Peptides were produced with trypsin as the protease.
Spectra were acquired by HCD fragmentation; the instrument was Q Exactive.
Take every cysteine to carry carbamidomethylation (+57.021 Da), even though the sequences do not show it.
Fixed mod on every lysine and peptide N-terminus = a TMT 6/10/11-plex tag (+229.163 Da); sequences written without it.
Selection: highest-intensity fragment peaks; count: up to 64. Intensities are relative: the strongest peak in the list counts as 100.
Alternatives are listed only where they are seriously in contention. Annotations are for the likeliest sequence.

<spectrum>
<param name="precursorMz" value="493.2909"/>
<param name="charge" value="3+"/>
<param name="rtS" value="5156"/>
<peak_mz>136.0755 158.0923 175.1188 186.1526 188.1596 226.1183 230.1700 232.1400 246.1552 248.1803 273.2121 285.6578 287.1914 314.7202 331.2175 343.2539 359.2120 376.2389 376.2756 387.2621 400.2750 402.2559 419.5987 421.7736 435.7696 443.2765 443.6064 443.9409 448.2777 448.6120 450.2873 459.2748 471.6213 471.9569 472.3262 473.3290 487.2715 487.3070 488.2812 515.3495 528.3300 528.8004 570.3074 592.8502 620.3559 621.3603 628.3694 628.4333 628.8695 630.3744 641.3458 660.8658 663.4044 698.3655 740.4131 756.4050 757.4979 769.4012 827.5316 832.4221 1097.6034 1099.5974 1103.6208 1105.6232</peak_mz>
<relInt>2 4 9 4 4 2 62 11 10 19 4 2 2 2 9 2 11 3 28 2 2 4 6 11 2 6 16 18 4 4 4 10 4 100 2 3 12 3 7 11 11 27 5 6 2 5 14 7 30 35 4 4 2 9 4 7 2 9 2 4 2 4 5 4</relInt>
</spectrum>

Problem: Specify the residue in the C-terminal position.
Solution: Lysine, symbol K.

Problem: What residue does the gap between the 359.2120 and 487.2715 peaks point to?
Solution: Measured gap 128.0595 versus residue mass 128.0586: a match to glutamine (Q).

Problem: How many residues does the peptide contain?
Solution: Residue count: 9.

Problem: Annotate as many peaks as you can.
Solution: 230.1700 intact tag, 314.7202 y3-NH3^2, 331.2175 a1, 359.2120 b1, 376.2756 y1, 387.2621 y5^2, 459.2748 a2, 471.9569 parent-CH4SO^3, 487.2715 b2, 515.3495 y2-NH3, 570.3074 b3-CH4SO, 628.4333 y3-NH3, 641.3458 b4-CH4SO, 698.3655 b5-CH4SO, 769.4012 b6-CH4SO, 827.5316 y6-NH3

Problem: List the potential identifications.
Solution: EQM[Oxidation]AGALRK, fairly confident

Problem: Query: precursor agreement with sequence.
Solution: Calculation gives m/z 493.2902, hence an error of +1.4 ppm.